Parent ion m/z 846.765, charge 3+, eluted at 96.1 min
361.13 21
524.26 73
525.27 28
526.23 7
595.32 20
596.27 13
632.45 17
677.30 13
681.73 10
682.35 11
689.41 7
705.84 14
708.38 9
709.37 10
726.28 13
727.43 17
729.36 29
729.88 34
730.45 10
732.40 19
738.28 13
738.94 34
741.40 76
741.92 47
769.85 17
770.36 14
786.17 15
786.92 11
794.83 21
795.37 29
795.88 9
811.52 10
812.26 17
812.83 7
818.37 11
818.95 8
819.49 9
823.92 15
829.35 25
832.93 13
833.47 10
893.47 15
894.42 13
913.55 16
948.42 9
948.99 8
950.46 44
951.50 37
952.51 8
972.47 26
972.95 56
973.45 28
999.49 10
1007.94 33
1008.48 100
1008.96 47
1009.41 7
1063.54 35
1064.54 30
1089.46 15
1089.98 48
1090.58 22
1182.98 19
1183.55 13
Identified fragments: {"y2": 361.13, "y3": 524.26, "y3 13C": 525.27, "y4": 595.32, "y11²⁺ or b3": 632.45, "b11²⁺": 681.73, "b4": 689.41, "y5": 708.38, "b12-H2O²⁺ or y13-H2O²⁺": 729.36, "y13²⁺ or b12²⁺": 738.28, "b13²⁺": 794.83, "b6": 833.47, "y7": 893.47, "b7": 948.42, "y8": 950.46, "b17²⁺": 972.95, "b18²⁺": 1008.48, "y9 or b8": 1063.54, "b19²⁺": 1089.98}
First choice: (+304.21)-DVLGSGDDPDSLLGGQLAYWR
Assignment confidence: confident, 99%
Mods: a TMTpro tag on the N-terminus; Elemental formula: C106[13C]7H173N27[15N]2O37; Backbone bonds with an ion: 10 of 20; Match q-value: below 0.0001; Residues whose order the peaks leave open: D1-G4, S5-G6, D8-S11, G15-Q16, W20-R21

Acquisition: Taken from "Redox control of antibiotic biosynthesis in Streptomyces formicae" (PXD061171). The sample derives from Streptomyces formicae. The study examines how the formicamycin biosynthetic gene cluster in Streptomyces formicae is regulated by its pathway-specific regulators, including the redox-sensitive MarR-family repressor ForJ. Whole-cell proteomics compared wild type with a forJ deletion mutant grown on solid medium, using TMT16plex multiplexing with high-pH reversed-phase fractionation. Digestion: trypsin. Fragmentation was carried out by CID, with Orbitrap Eclipse as the instrument. Low-resolution MS/MS; allow 0.5 m/z on fragment masses.